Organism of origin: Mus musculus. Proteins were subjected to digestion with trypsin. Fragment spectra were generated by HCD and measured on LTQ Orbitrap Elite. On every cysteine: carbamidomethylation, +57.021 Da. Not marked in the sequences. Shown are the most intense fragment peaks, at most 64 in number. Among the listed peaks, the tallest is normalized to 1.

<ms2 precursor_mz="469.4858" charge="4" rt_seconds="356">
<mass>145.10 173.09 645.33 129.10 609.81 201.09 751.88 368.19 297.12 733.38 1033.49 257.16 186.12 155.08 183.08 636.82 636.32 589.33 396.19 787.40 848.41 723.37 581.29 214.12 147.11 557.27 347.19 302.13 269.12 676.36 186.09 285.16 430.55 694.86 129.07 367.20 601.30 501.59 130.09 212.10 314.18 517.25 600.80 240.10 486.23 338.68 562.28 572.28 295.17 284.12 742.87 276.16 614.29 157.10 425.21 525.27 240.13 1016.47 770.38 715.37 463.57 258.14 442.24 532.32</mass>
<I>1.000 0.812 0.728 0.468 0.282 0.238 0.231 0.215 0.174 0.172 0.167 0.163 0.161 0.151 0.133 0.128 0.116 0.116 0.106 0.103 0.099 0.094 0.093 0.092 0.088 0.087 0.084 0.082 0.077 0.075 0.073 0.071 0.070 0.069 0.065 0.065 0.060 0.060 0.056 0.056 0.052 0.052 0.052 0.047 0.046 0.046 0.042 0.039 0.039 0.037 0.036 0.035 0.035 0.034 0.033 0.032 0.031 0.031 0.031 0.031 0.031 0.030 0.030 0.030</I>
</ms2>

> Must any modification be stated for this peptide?
No, none.

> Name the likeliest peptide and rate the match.
- TAEAGGVAGKGQDGSGGKAEK, secure

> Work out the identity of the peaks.
129.07 internal AG, 129.10 y1-H2O, 130.09 y1-NH3, 145.10 a2, 147.11 y1, 155.08 b2-H2O, 157.10 internal GV, 173.09 b2, 183.08 internal AE-H2O, 186.09 internal GQ, 186.12 internal GK, 201.09 internal AE, 214.12 internal GGV, 257.16 internal AGK, 258.14 y2-H2O, 276.16 y2, 284.12 b3-H2O, 285.16 internal AGGV, 295.17 y6 2+, 302.13 b3, 314.18 internal KGQ, 338.68 y7 2+, 347.19 y3, 367.20 y8 2+, 430.55 y14 3+, 463.57 y15 3+, 501.59 y17 3+, 517.25 y11 2+, 525.27 y18 3+, 581.29 y12 2+, 589.33 y6, 600.80 y13-H2O 2+, 601.30 y13-H2O 2+ isotope, 609.81 y13 2+, 636.32 y14-H2O 2+, 636.82 y14-NH3 2+, 645.33 y14 2+, 676.36 y7, 694.86 y15 2+, 715.37 y8-H2O, 723.37 y16 2+, 733.38 y8, 742.87 y17-H2O 2+, 751.88 y17 2+, 787.40 y18 2+, 848.41 y9, 1016.47 y11-NH3, 1033.49 y11

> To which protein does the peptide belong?
Poly [ADP-ribose] polymerase 1 (Parp1, P11103), residues 88 to 108.

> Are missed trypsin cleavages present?
The sequence shows 2: after K10 and K18.

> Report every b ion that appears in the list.
b2 and b3.